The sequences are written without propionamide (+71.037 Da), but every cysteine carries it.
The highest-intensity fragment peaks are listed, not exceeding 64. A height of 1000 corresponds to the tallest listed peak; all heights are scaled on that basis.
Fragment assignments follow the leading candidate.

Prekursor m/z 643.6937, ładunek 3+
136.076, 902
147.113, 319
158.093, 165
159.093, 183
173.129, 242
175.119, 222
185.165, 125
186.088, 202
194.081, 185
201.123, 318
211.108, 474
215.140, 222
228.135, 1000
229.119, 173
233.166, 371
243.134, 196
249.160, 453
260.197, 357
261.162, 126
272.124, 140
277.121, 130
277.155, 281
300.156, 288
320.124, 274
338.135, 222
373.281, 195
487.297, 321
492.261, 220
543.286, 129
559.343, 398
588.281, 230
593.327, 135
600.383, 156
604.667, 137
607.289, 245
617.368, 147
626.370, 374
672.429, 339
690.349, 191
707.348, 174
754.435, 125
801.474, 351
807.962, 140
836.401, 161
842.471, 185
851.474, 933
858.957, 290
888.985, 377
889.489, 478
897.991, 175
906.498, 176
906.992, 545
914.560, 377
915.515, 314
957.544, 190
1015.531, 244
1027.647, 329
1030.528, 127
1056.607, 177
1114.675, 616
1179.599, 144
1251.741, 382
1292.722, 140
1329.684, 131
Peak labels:
mz,ion
147.11,y1
260.20,y2
373.28,y3
559.34,y5
672.43,y6
801.47,y7
914.56,y8
1027.65,y9
1114.68,y10
1251.74,y11
626.37,y11++
807.96,y14++
851.47,y15++
915.52,y16++
228.14,b2
1015.53,b9
617.37,y11-H2O++
842.47,y15-H2O++
906.50,y16-H2O++
906.99,y16-NH3++
211.11,b2-NH3
173.13,internal-SL-CO
201.12,internal-SL
215.14,internal-LE-CO
243.13,internal-LE
249.16,internal-YL-CO
277.16,internal-YL
300.16,internal-EIG
320.12,internal-SSY-H2O
338.14,internal-SSY
136.08,immonium Y
Sequence: VQSSYLHSLLEIGELLK (99%)
Molecular formula: C88H145N21O27 | Calculated mass: 1928.0619 Da | Explained intensity: 64% | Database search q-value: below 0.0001 | Measured neutral mass: 1928.059 Da | Order not fixed by the main ion series: S4-L6, G13-E14

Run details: Species: Bos taurus. Sample conditions: strain: German Holstein; material: kidney cortex and medulla; medium: total mixed ration, 15% crude protein. The sample was digested using trypsin. Measured on Q Exactive HF.